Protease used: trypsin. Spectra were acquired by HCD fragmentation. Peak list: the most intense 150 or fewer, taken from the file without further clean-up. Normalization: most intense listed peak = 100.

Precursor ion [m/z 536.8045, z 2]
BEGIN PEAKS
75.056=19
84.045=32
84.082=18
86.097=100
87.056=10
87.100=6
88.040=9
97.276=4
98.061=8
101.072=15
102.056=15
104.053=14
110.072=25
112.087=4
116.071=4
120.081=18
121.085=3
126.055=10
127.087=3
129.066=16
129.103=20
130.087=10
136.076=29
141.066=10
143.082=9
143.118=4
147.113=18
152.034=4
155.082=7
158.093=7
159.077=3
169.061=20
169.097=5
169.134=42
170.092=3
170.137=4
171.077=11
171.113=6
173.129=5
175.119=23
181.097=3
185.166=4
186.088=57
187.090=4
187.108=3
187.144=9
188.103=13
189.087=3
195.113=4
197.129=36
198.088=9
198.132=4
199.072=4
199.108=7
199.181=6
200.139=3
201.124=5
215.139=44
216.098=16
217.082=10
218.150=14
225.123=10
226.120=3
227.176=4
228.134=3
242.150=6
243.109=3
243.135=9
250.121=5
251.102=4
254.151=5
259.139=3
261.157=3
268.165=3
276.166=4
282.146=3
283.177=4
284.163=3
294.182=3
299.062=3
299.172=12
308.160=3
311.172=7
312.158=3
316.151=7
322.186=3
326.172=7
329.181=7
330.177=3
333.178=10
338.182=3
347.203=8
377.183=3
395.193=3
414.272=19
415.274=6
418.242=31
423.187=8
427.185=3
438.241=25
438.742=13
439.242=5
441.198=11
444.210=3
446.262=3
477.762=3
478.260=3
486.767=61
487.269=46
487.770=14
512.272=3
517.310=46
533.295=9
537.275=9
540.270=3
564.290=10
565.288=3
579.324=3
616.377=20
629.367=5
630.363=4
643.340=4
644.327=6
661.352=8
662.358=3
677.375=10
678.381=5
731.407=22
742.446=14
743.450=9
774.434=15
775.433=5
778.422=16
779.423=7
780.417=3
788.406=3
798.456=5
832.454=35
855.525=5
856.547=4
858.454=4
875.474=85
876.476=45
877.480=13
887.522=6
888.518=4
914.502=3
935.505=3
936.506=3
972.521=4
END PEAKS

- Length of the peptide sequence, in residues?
  Residues: 10.

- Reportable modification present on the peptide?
  No modification to report.

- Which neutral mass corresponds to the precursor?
  1071.594 Da. Working: subtract the proton mass 1.00728 from the m/z, then multiply by 2.

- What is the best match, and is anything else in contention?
  * GQLLQSIDAK (confidence 0.99)

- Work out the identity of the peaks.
  86.097 (Imm-L/I), 186.088 (b2+), 84.045 (Imm-Q-NH3), 169.061 (b2-NH3+), 129.103 (y1-H2O+), 147.113 (y1+), 84.082 (Imm-K-NH3), 101.072 (Imm-Q), 774.434 (y7+), 218.150 (y2+), 299.172 (b3+), 130.087 (y1-NH3+), 333.178 (y3+), 88.040 (Imm-D), 533.295 (y5+), 661.352 (y6+), 316.151 (y3-NH3+), 311.172 (LQS-H2O internal), 329.181 (LQS internal), 158.093 (a2+), 887.522 (y8+), 644.327 (y6-NH3+), 87.100 (Imm-L/I isotope), 201.124 (y2-NH3+), 775.433 (y7+ isotope), 187.090 (b2+ isotope), 888.518 (y8+ isotope), 643.340 (y6-H2O+), 200.139 (y2-H2O+), 446.262 (y4+), 662.358 (y6+ isotope), 282.146 (b3-NH3+), 444.210 (QSID internal)

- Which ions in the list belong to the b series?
  b2 and b3.

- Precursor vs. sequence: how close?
  Computed m/z 536.8035, giving +1.9 ppm error.